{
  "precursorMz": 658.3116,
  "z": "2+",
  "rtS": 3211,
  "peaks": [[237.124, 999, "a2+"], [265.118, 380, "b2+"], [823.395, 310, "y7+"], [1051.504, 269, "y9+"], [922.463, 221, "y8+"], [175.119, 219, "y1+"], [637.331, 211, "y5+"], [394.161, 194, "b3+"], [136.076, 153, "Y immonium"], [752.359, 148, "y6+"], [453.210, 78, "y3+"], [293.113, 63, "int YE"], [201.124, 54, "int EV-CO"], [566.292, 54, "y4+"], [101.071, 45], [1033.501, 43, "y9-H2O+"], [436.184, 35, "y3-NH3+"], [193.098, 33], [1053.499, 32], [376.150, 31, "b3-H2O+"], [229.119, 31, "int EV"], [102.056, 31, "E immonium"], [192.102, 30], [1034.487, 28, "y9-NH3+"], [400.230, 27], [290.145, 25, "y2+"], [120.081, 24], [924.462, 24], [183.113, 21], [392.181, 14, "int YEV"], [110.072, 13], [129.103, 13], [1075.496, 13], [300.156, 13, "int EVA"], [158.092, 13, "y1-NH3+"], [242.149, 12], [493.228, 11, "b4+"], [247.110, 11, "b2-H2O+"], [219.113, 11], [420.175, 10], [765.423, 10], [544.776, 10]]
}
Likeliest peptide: TYEVADAIYDR - 0.99
Monoisotopic mass: 1314.6092 Da
Precursor mass error: -0.4 ppm
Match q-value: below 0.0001
Protein match: Transcriptional regulator, AsnC family (Pden_0651, A1AZR9)
Protein positions: 15-25
Taxon: Paracoccus denitrificans
Order not shown by the fragments: T1-Y2

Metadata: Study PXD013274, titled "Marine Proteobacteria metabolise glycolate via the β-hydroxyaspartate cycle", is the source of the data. Source species: Paracoccus denitrificans PD1222. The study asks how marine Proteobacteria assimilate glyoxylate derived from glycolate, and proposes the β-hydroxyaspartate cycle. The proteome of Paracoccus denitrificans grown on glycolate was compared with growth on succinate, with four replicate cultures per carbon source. Proteins were cut into peptides with trypsin. MS/MS acquired on Q Exactive.